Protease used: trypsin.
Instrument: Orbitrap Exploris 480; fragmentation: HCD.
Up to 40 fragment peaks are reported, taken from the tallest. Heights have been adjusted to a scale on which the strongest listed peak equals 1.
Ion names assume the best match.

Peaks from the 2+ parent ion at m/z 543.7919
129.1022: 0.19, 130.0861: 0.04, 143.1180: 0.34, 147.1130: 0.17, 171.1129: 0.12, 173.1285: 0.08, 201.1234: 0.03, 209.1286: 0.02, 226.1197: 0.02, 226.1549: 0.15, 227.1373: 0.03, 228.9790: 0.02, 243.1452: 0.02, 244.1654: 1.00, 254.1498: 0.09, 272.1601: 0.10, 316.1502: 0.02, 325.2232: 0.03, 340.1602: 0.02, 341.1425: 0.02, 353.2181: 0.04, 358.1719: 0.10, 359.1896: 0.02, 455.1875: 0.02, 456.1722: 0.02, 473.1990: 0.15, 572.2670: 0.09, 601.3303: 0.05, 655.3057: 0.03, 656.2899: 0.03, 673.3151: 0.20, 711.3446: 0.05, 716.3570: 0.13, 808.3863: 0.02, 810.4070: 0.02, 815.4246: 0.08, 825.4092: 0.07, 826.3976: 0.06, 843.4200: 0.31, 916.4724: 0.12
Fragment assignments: y2 = 244.17; a2 = 143.12; b8 = 843.42; y1-H2O = 129.10; y1 = 147.11; int DNKD = 473.20; y2-H2O = 226.15; y6 = 716.36; b2 = 171.11; y8 = 916.47; b3 = 272.16; int DNK = 358.17; b3-H2O = 254.15; int TV-CO = 173.13; y7 = 815.42; b8-H2O = 825.41; b8-NH3 = 826.40; y5 = 601.33; y1-NH3 = 130.09; b4-H2O = 353.22; int TV = 201.12; y2-NH3 = 227.14; int NK = 243.15; int TVD = 316.15; y3 = 359.19
Assignment: GLTVDNKDPK
ID confidence: near certain, 99%
Theoretical neutral mass: 1085.5717 Da
Explained intensity: 85%
Cleavages seen: 7 of 9
Peptide ends: one end was not made by the enzyme